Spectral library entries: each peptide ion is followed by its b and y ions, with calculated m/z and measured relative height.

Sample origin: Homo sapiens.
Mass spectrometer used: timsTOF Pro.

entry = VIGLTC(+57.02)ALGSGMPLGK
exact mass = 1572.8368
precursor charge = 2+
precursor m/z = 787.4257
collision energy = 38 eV
M/Z	Relative	assignment
317.218	439	y3
383.265	351	b4
414.271	251	y4
545.312	230	y5
602.333	347	y6
644.344	293	b6
689.365	159	y7
715.381	301	b7
746.387	999	y8
859.471	263	y9
972.518	238	b10
1090.538	447	y11
1160.580	255	b12
1191.586	226	y12
1257.633	293	b13
1361.692	226	y14
//

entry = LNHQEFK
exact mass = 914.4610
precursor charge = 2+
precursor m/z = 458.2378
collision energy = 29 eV
M/Z	Relative	assignment
294.181	814	y2
365.193	957	b3
493.252	705	b4
551.282	688	y4
622.294	999	b5
688.341	697	y5
769.363	453	b6
802.384	747	y6
//

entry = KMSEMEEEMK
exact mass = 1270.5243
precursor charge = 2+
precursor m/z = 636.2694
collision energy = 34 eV
M/Z	Relative	assignment
278.153	934	y2
476.217	858	b4
607.258	206	b5
665.281	793	y5
796.322	554	y6
865.343	652	b7
925.364	999	y7
994.386	282	b8
1012.396	966	y8
1143.437	869	y9
//